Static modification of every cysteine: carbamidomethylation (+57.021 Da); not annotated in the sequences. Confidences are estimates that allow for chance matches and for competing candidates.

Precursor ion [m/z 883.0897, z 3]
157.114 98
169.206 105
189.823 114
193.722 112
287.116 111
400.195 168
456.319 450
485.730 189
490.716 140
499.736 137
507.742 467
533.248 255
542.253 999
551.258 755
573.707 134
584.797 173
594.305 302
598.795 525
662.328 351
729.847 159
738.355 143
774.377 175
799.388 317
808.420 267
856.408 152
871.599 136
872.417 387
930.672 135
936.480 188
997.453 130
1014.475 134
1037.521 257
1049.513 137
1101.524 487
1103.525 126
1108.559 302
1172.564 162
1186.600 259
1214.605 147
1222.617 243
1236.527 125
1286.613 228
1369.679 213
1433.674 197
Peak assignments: 400.195: b6^2 | 507.742: b8^2 | 542.253: b9-18^2 | 551.258: b9^2 | 598.795: b10-18^2 | 662.328: b5 | 729.847: b12-17^2 | 738.355: b12^2 | 799.388: b6 | 808.420: y7-64 | 872.417: y7 | 936.480: y8-64 | 997.453: b8-17 | 1014.475: b8 | 1037.521: y9-64 | 1101.524: b9 | 1108.559: y10-64 | 1172.564: y10 | 1186.600: a10 | 1214.605: b10 | 1286.613: y11 | 1369.679: y12-64 | 1433.674: y12
Match: INRYDHTNSIFNATQSYNM[+15.9949]TLK (90%)
Modified residues: oxidation on M19
Calculated monoisotopic mass: 2646.2496 Da
Backbone bonds with an ion: 8 of 21
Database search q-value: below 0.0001
From protein: Leucine-rich repeat-containing protein, typical subtype (Fjoh_3247, A5FEV4)
Protein positions: 1977-1998
Taxon: Flavobacterium johnsoniae
Neutral mass: 2646.247 Da
Stretches of unproven order: I1-D5, T7-N8, A13-Q15, S16-K22

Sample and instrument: Sampled organism(s): Flavobacterium johnsoniae UW101. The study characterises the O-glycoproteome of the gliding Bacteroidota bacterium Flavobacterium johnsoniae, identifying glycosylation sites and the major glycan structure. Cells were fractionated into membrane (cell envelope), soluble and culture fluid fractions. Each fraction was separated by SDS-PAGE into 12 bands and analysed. Sample details: strain: UW101; extract: SDS-PAGE gel bands, trypsin digest. The peptides result from digestion with trypsin. Acquisition was done on Orbitrap Fusion Lumos.